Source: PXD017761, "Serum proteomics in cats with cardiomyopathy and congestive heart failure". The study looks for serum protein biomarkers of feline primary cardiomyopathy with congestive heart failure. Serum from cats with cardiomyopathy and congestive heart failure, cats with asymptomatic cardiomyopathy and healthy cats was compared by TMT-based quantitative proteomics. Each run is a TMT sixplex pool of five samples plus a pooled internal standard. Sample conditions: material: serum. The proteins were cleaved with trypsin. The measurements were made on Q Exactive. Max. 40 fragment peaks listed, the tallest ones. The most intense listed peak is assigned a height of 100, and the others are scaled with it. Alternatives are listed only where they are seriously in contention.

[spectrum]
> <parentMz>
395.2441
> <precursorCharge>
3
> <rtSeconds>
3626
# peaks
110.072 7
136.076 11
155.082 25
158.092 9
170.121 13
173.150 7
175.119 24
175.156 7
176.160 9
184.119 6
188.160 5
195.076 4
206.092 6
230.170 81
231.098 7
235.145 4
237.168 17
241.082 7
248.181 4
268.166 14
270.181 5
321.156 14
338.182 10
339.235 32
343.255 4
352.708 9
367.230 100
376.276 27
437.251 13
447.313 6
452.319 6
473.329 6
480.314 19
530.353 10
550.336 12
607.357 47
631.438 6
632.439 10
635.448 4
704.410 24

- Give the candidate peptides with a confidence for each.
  {"[+229.1629]-HIPGLVYR": "very strong, 99%"}

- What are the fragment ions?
  - H immonium, 110.07
- Y immonium, 136.08
- internal PG, 155.08
- y1-NH3, 158.09
- y1, 175.12
- b1²⁺, 184.12
- tag ion, 230.17
- internal IPG, 268.17
- internal GLV, 270.18
- y2-NH3, 321.16
- y2, 338.18
- a1, 339.24
- y6²⁺, 352.71
- b1, 367.23
- y3, 437.25
- a2, 452.32
- b2, 480.31
- y4, 550.34
- y5, 607.36
- y6, 704.41